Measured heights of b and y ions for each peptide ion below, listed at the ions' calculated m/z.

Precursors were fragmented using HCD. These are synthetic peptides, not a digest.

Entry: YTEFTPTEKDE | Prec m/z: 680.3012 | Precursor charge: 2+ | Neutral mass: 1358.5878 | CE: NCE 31
Ion m/z;Height;label
148.060;5;y1
263.087;7;y2
265.118;40;b2
359.666;10;y6^2
391.182;25;y3
394.161;21;b3
410.190;3;y7^2
520.225;10;y4
541.229;6;b4
621.273;7;y5
642.277;5;b5
718.325;100;y6
819.373;35;y7
966.441;20;y8
1095.484;22;y9
1196.532;10;y10
1212.542;1;b10
$$$$

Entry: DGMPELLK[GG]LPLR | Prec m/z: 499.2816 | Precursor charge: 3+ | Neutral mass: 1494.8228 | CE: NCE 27
Ion m/z;Height;label
173.056;4;b2
175.119;3;y1
193.132;2;y3^2
288.203;1;y2
304.096;5;b3
370.742;7;y5^2
385.256;34;y3
427.285;3;y6^2
483.827;3;y7^2
498.340;20;y4
499.752;3;b8^2
548.348;2;y8^2
596.874;100;y9^2
643.276;3;b6
662.394;4;y10^2
740.478;12;y5
756.360;3;b7
853.562;9;y6
966.646;12;y7
998.498;3;b8
1095.688;3;y8
$$$$

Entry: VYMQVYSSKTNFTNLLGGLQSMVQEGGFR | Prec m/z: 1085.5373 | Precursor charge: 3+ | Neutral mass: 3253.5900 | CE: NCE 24
Ion m/z;Height;label
175.119;13;y1
263.139;21;b2
322.187;4;y2
379.209;9;y3
394.180;6;b3
436.230;26;y4
522.238;26;b4
565.273;26;y5
569.769;4;y10^2
621.307;28;b5
683.333;6;y13^2
693.331;45;y6
724.848;4;b12^2
739.875;17;y14^2
775.371;4;b13^2
784.370;15;b6
792.400;36;y7
796.417;2;y15^2
832.393;17;b14^2
853.438;2;y16^2
871.402;4;b7
888.935;51;b15^2
903.962;4;y17^2
923.440;34;y8
945.477;11;b16^2
958.434;2;b8
973.988;4;b17^2
977.496;4;y18^2
1002.498;15;b18^2
1010.472;70;y9
1059.040;4;b19^2
1123.070;2;b20^2
1138.531;62;y10
1149.089;6;y21^2
1166.586;6;b21^2
1187.577;4;b10
1192.605;4;y22^2
1232.106;4;b22^2
1236.121;11;y23^2
1251.615;13;y11
1281.640;4;b23^2
1301.620;9;b11
1308.636;26;y12
1317.653;19;y24^2
1365.658;100;y13
1367.187;9;y25^2
1431.216;4;y26^2
1448.688;9;b12
1478.742;21;y14
1496.736;11;y27^2
1549.736;2;b13
1591.826;4;y15
1663.778;2;b14
1776.863;4;b15
1889.947;4;b16
$$$$

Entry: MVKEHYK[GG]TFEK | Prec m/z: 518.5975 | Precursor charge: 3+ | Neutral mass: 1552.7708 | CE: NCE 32
Ion m/z;Height;label
147.113;20;y1
231.116;11;b2
276.155;9;y2
313.160;2;b5^2
423.224;8;y3
465.240;5;y6^2
488.254;3;b4
515.761;2;b7^2
524.271;17;y4
533.769;20;y7^2
566.284;3;b8^2
598.291;13;y8^2
625.313;9;b5
639.819;3;b9^2
662.338;100;y9^2
704.340;5;b10^2
711.872;67;y10^2
766.409;16;y5
788.376;2;b6
929.473;20;y6
1030.514;3;b7
1066.532;13;y7
1131.562;1;b8
1195.574;10;y8
$$$$

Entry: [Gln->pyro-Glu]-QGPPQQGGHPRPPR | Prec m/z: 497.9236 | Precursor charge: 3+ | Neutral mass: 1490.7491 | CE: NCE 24
Ion m/z;Height;label
266.114;27;b3
311.693;24;y5^2
363.166;7;b4
369.224;2;y3
380.222;3;y6^2
408.733;10;y7^2
437.244;88;y8^2
491.225;20;b5
501.273;100;y9^2
562.273;2;b11^2
565.302;36;y10^2
613.829;76;y11^2
619.283;7;b6
676.305;3;b7
870.385;6;b9
$$$$

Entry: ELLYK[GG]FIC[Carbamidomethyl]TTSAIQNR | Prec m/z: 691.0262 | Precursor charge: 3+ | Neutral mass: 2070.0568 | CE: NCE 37
Ion m/z;Height;label
175.119;21;y1
243.134;54;b2
289.162;11;y2
356.218;10;b3
417.220;38;y3
530.305;42;y4
601.342;57;y5
688.374;100;y6
789.421;66;y7
890.469;72;y8
1050.500;72;y9
1163.584;30;y10
1310.652;35;y11
$$$$

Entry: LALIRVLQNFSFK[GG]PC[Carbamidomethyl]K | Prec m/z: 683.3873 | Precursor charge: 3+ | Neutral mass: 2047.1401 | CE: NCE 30
Ion m/z;Height;label
147.113;11;y1
185.128;43;b2
298.213;20;b3
307.143;8;y2
397.205;8;y5^2
404.196;100;y3
440.721;7;y6^2
454.308;11;b8^2
511.329;11;b9^2
514.255;5;y7^2
567.398;5;b5
584.864;10;b10^2
628.380;5;b11^2
646.334;27;y4
666.466;11;b6
779.550;26;b7
793.403;31;y5
819.433;13;y12^2
875.975;33;y13^2
880.435;72;y6
907.609;26;b8
932.517;64;y14^2
968.035;54;y15^2
1021.652;41;b9
1027.503;11;y7
1141.546;14;y8
1168.720;9;b10
1255.752;7;b11
1269.604;5;y9
$$$$

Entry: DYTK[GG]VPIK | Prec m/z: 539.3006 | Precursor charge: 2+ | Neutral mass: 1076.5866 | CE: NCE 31
Ion m/z;Height;label
147.113;71;y1
279.098;23;b2
357.250;81;y3
400.255;14;y6^2
456.318;32;y4
481.787;8;y7^2
698.456;34;y5
799.504;100;y6
931.488;7;b7
962.567;8;y7
$$$$

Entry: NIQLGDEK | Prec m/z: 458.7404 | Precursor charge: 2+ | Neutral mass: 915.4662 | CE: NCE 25
Ion m/z;Height;label
147.113;5;y1
228.134;34;b2
276.155;28;y2
345.177;3;y6^2
356.193;18;b3
391.182;3;y3
401.719;9;y7^2
448.204;28;y4
469.277;4;b4
561.288;43;y5
689.346;100;y6
802.430;3;y7
$$$$